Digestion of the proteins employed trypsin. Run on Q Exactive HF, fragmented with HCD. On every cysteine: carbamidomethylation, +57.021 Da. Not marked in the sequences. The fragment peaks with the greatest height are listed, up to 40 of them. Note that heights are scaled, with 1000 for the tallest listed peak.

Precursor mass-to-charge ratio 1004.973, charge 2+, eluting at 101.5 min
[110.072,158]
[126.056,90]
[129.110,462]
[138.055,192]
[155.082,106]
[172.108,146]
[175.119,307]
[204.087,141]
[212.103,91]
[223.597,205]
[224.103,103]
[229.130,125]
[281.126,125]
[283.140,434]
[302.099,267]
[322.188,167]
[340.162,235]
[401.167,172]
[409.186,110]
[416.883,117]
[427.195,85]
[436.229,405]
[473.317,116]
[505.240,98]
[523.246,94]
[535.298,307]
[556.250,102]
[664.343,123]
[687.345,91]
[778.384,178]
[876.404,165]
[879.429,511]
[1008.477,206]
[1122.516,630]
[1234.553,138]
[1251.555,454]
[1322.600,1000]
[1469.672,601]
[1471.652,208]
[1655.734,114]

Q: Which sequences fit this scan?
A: LSGPGQFAENETNEVNFR (prob. 99%)

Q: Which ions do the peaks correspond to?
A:
175.12 → y1
322.19 → y2
436.23 → y3
535.30 → y4
664.34 → y5
778.38 → y6
879.43 → y7
1008.48 → y8
1122.52 → y9
1251.56 → y10
1322.60 → y11
1469.67 → y12
876.40 → y15^2
687.35 → b7
523.25 → b6-NH3
155.08 → int. GP
212.10 → int. GPG
283.14 → int. PGQ
340.16 → int. GPGQ